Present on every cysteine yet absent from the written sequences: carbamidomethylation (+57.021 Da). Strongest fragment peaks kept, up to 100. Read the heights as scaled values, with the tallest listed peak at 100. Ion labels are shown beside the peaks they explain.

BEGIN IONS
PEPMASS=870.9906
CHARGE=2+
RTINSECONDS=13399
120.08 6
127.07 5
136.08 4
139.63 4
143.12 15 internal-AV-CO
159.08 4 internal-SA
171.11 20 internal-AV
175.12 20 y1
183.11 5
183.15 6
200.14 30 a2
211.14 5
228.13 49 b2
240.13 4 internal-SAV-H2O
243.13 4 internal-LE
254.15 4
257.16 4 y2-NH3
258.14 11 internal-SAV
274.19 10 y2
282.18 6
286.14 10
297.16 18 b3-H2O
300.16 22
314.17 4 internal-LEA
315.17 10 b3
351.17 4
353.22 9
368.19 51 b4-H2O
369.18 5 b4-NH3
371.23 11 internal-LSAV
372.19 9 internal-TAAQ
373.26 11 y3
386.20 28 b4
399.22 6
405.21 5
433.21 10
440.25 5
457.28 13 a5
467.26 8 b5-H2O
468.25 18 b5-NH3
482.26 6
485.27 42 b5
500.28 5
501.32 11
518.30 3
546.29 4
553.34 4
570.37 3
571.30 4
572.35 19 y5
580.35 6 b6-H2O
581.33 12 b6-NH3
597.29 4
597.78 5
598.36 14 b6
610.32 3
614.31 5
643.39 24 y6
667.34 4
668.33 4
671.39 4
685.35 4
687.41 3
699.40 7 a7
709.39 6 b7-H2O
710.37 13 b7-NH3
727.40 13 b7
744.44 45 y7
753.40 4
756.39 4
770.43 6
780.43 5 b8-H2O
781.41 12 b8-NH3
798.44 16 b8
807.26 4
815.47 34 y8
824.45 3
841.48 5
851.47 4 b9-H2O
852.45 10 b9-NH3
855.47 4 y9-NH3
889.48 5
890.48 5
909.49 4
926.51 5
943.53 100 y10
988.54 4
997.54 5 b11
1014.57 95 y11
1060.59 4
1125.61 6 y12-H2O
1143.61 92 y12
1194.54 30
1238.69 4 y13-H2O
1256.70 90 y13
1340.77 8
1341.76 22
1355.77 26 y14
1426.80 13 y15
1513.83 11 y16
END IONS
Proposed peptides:
* NLSAVLEAAGATAAQVVR | probable
Molecular formula: C74H129N23O25
Monoisotopic mass: 1739.9530 Da
Matched intensity: 78%
Backbone bonds with an ion: 14 of 17
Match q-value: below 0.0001
Observed mass: 1739.967 Da
Order not fixed by the main ion series: N1-L2, A9-G10, A14-Q15

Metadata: The sample: organism: Synechococcus; treatment: cyanophage infection. enzyme=trypsin. Fragmentation: HCD; instrument: Q Exactive.